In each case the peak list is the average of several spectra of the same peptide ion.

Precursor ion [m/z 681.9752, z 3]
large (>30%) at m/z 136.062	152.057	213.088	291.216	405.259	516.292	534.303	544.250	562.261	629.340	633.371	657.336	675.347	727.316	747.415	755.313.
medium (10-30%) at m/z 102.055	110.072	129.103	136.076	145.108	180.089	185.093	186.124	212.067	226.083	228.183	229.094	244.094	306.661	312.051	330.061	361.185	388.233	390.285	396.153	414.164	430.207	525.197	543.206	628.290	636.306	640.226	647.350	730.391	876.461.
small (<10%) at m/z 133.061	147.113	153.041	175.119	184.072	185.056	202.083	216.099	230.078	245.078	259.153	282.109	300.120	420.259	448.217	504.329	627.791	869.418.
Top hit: [iTRAQ4plex]-TDSNIPDS[Phospho]NENVENK[iTRAQ4plex]
Est. probability: 95%
Chemical formula: C74[13C]6H131N22[15N]2O36P
Intensity explained: 58%
Backbone bonds with an ion: 10 of 14
Identified fragments:
- 102.06: E immonium
- 145.11: cleaved tag
- 184.07: internal SN-18
- 185.09: internal PD-28
- 202.08: internal SN
- 213.09: internal PD
- 216.10: internal NE-28
- 226.08: internal NE-18
- 244.09: internal NE
- 291.22: y1
- 361.19: b2
- 388.23: y2-17
- 405.26: y2
- 430.21: b3-18
- 448.22: b3
- 516.29: y3-18
- 534.30: y3
- 544.25: b4-18
- 562.26: b4
- 633.37: y4
- 636.31: y10-98^2
- 647.35: a5
- 657.34: b5-18
- 675.35: b5
- 730.39: y5-17
- 747.42: y5
- 869.42: b7-18
- 876.46: y6

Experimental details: The biological source of the sample is Plasmodium falciparum. Fragmented by HCD.